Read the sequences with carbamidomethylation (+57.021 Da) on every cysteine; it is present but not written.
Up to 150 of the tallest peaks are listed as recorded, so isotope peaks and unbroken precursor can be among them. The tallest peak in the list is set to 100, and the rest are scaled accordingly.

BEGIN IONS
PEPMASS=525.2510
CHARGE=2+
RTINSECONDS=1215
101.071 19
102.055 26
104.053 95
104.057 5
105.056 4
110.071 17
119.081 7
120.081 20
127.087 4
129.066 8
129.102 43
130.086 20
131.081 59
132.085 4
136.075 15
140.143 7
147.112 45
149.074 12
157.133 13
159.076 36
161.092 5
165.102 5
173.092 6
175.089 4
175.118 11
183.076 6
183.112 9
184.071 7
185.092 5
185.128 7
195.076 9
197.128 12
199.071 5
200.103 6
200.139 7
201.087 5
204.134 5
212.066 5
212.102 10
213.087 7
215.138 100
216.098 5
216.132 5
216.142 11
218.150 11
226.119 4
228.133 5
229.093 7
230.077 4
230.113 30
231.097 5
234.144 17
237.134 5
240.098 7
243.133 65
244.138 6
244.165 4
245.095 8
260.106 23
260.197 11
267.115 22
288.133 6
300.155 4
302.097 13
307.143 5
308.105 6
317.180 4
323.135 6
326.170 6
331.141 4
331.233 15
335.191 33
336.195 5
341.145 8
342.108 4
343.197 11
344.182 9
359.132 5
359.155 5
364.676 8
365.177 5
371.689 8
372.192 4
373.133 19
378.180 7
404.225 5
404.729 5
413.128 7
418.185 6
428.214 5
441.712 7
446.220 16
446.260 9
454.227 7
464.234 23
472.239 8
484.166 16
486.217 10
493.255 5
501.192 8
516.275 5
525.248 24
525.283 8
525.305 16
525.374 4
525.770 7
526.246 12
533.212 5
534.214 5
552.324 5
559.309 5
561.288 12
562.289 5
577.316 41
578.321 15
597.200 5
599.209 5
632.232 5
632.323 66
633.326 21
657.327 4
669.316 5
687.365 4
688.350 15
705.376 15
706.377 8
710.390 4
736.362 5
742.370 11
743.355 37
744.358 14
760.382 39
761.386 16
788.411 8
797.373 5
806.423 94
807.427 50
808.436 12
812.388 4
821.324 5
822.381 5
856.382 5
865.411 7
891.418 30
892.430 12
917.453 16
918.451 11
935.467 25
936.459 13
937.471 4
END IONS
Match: SAMQADDAIK (prob. 99%)
PTMs: none
Calculated monoisotopic mass: 1048.4859 Da
Precursor error: +1.5 ppm
Bonds covered: 8 of 9
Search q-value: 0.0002
Protein: Mitochondrial substrate carrier family protein G-like (LOC116294398, A0A6P8HZ26)
Residues whose order the peaks leave open: S1-A2
Peak assignments:
* 104.05 = imm M
* 632.32 = y6+
* 131.08 = a2+
* 147.11 = y1+
* 129.10 = y1-H2O+
* 760.38 = y7+
* 743.36 = y7-NH3+
* 159.08 = b2+
* 891.42 = y8+
* 525.25 = precursor++
* 633.33 = y6+ iso1
* 130.09 = y1-NH3+
* 373.13 = int. ADDA
* 101.07 = imm Q
* 761.39 = y7+ iso1
* 331.23 = y3+
* 744.36 = y7-NH3+ iso1
* 302.10 = int. ADD
* 892.43 = y8+ iso1
* 561.29 = y5+
* 742.37 = y7-H2O+
* 260.20 = y2+
* 446.26 = y4+
* 371.69 = y7-H2O++
* 562.29 = y5+ iso1
* 331.14 = int. AMQ
* 300.16 = int. DAI
* 132.09 = a2+ iso1
* 372.19 = y7-H2O++ iso1
* 105.06 = imm M iso1
Probable second peptide in the scan: LETQLETSK (2+), giving y2+ 234.14, b2+ 243.13, y3+ 335.19, b3+ 344.18, y4+ 464.23, b4+ 472.24, y5+ 577.32, y6+ 705.38, y7+ 806.42, y8+ 935.47

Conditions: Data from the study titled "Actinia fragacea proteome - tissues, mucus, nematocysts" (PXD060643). Source species: Actinia fragacea. Sample details: material: nematocysts; extract: SDT buffer protein extract, trypsin digest. The digestion used trypsin. Tandem mass spectra were obtained on Q Exactive HF.